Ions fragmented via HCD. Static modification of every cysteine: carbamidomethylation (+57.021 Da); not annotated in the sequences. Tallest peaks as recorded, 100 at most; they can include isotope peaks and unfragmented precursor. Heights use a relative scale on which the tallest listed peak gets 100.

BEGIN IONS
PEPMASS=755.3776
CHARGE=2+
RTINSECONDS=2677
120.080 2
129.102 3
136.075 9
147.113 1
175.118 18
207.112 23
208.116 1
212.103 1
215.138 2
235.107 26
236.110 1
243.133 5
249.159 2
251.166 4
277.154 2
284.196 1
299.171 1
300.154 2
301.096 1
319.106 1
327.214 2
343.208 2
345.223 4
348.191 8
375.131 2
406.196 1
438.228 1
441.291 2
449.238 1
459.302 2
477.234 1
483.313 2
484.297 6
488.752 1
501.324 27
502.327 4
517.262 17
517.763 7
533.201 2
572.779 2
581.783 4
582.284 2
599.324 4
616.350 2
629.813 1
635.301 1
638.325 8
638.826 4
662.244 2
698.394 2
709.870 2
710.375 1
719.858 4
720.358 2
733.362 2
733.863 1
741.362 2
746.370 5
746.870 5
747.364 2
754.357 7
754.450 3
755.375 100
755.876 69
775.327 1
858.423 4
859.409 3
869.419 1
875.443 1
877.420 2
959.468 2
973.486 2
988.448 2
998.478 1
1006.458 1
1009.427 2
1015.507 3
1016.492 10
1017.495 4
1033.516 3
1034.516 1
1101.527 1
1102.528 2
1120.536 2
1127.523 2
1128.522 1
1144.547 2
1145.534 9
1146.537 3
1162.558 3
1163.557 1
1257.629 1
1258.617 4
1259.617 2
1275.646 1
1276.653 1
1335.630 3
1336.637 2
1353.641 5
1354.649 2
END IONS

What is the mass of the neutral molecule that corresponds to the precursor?
In daltons, 1508.741, from (m/z − 1.00728) × 2.

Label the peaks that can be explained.
175.118 = y1, 501.324 = y4, 616.350 = y5, 875.443 = y7, 438.228 = y7^2, 488.752 = y8^2, 1033.516 = y9, 517.262 = y9^2, 1162.558 = y10, 581.783 = y10^2, 1275.646 = y11, 638.325 = y11^2, 719.858 = y12^2, 235.107 = b2, 348.191 = b3, 477.234 = b4, 635.301 = b6, 1009.427 = b9, 1335.630 = b12, 483.313 = y4-H2O, 484.297 = y4-NH3, 599.324 = y5-NH3, 698.394 = y6-NH3, 858.423 = y7-NH3, 959.468 = y8-NH3, 1015.507 = y9-H2O, 1016.492 = y9-NH3, 1144.547 = y10-H2O, 1145.534 = y10-NH3, 572.779 = y10-H2O^2, 1257.629 = y11-H2O, 1258.617 = y11-NH3, 629.813 = y11-NH3^2, 207.112 = a2, 449.238 = a4, 746.370 = precursor-H2O^2, 755.375 = precursor^2, 215.138 = internal-LE-CO, 243.133 = internal-LE, 249.159 = internal-YL-CO, 277.154 = internal-YL, 300.154 = internal-LEG, 301.096 = internal-GTC-H2O, 319.106 = internal-GTC, 327.214 = internal-GLR, 375.131 = internal-CVD, 406.196 = internal-YLE, 136.075 = imm(Y), 208.116 = a2+i, 236.110 = b2+i, 502.327 = y4+i, 517.763 = y9^2+i, 582.284 = y10^2+i, 638.826 = y11^2+i, 720.358 = y12^2+i, 746.870 = precursor-H2O^2+i, 755.876 = precursor^2+i, 1017.495 = y9-NH3+i, 1034.516 = y9+i, 1146.537 = y10-NH3+i, 1163.557 = y10+i, 1259.617 = y11-NH3+i, 1276.653 = y11+i, 1336.637 = b12+i

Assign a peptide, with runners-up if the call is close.
AYLEGTCVDGLRR - near certain, 99%

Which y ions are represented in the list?
y1, y4, y5, y7, y8, y9, y10, y11 and y12.

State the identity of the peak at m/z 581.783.
The ion y10^2 accounts for m/z 581.783: the last 10 residues (EGTCVDGLRR), charge 2+.

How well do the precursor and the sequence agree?
Theory gives m/z 755.3776; the error is then +0.1 ppm.